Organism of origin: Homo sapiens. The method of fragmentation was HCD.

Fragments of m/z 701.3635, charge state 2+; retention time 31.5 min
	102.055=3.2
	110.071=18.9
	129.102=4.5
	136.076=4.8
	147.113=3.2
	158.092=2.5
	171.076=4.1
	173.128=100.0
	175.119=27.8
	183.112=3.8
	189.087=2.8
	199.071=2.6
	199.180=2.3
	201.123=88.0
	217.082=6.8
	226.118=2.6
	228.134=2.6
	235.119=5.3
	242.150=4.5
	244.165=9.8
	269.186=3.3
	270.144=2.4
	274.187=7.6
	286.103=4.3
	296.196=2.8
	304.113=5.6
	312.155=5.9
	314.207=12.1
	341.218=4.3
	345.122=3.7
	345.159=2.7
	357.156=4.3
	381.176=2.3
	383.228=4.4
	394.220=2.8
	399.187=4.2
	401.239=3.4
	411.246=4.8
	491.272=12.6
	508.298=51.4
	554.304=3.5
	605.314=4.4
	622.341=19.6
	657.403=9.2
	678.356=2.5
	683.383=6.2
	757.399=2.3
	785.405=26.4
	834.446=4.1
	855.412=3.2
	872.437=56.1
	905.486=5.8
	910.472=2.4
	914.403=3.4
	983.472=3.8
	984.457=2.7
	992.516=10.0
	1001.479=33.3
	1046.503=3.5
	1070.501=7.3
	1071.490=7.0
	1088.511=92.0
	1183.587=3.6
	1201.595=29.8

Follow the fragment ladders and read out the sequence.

At charge 2+, a precursor m/z of 701.3635 gives a neutral mass of 1400.712 Da.

y-ion series, C-terminus onward, starting at 19.018 (water plus a proton):
y1 175.119: +156.101 = R
y2 274.187: +99.068 = V
y3 411.246: +137.059 = H
y4 508.298: +97.052 = P
y5 622.341: +114.043 = N
y6 785.405: +163.064 = Y
y7 872.437: +87.032 = S
y8 1001.479: +129.042 = E
y9 1088.511: +87.032 = S
y10 1201.595: +113.084 = L/I
From the last y ion to the whole peptide (MH+): 200.12 = a gap consistent with L/I + S, or T + V

For the b series, read from the N-terminus and start from a proton (1.007):
b2 201.123: +200.116 = a gap consistent with L/I + S, or T + V
b3 314.207: +113.084 = L/I
b4 401.239: +87.032 = S

Partial sequence: [200.116 Da]LSESYNPHVR. I and L are not distinguished.

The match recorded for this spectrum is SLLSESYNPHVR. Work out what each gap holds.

SL accounts for the 200.116 gap (calc. 200.116).
Peptide mass: 1400.705 Da (calculated).

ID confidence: 0.99
Annotated peaks: y_1+ at 175.12, y_2+ at 274.19, y_3+ at 411.25, y_4+ at 508.30, y_5+ at 622.34, y_6+ at 785.41, y_7+ at 872.44, y_8+ at 1001.48, y_9+ at 1088.51, y_10+ at 1201.60, b_2+ at 201.12, b_3+ at 314.21, b_4+ at 401.24, y_1-NH3+ at 158.09, y_3-NH3+ at 394.22, y_4-NH3+ at 491.27, y_5-NH3+ at 605.31, y_7-NH3+ at 855.41, y_8-H2O+ at 983.47, y_8-NH3+ at 984.46, y_9-H2O+ at 1070.50, y_9-NH3+ at 1071.49, y_10-H2O+ at 1183.59, b_2-H2O+ at 183.11, b_3-H2O+ at 296.20, b_4-H2O+ at 383.23, a_2+ at 173.13, int SE-CO at 189.09, int SE-H2O at 199.07, int SE at 217.08, int PH at 235.12, int SES-H2O at 286.10, int SES at 304.11, immonium E at 102.06, immonium H at 110.07, immonium Y at 136.08